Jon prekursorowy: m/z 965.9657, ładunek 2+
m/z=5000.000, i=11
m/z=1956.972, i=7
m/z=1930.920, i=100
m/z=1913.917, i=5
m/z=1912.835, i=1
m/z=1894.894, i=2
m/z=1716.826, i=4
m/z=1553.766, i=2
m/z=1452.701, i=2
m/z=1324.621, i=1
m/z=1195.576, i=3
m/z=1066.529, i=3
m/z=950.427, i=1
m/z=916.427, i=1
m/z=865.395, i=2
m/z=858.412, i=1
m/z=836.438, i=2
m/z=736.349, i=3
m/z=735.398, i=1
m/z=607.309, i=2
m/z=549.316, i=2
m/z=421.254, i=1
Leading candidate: VDYTKEETETWGAVFR
Estimated confidence: 0.99
Calculated monoisotopic mass: 1929.9109 Da | Cleavages seen: 11 of 15 | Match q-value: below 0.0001
Ion assignments:
ion	m/z
y3	421.25
y5	549.32
b5	607.31
y6	735.40
b6	736.35
y7	836.44
b7	865.40
y15^2+	916.43
y9	1066.53
y10	1195.58
y11	1324.62
y12	1452.70
y13	1553.77
y14	1716.83
p	1930.92

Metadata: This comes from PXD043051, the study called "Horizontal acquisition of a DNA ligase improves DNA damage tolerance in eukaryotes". The sample originates from Adineta vaga. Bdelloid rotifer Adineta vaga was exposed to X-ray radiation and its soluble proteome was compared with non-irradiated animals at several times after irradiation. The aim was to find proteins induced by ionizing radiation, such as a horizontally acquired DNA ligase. Conditions of this sample: material: whole animal soluble protein extract. enzyme=trypsin. Spectra from timsTOF Pro.